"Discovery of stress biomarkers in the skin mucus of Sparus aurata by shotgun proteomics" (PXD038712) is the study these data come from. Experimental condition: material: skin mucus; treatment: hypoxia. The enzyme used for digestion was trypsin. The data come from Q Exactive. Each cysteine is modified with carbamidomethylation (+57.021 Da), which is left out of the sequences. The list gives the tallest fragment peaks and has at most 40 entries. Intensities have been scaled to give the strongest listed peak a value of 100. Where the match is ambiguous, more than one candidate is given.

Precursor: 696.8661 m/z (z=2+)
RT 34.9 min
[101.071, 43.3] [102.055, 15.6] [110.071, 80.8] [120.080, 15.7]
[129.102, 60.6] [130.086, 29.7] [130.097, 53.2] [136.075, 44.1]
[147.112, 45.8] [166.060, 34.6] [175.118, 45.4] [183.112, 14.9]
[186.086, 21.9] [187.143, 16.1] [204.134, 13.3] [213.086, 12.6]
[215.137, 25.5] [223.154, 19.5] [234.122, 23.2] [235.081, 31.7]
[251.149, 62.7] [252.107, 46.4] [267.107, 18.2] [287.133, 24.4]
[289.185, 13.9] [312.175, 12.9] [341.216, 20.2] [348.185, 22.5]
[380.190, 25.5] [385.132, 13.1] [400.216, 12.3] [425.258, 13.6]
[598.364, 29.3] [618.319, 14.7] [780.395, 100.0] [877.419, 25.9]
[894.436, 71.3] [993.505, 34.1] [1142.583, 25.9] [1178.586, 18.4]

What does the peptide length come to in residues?
12 residues long.

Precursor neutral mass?
It comes to 1391.718 Da, via (m/z − 1.00728) × 2.

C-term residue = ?
Arginine (R)

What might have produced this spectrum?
{"LTGQVNPEELHR": "99%"}

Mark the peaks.
Imm-Q: 101.071
Imm-E: 102.055
Imm-H: 110.071
y1: 175.118
a2: 187.143
b2: 215.137
int. TGQ: 287.133
y2: 312.175
int. ELH: 380.190
b4: 400.216
y3: 425.258
y6: 780.395
y7: 894.436
y8: 993.505
y10: 1178.586

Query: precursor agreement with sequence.
The m/z calculates to 696.8651, so the error is +1.4 ppm.

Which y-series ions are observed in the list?
y1, y2, y3, y6, y7, y8 and y10.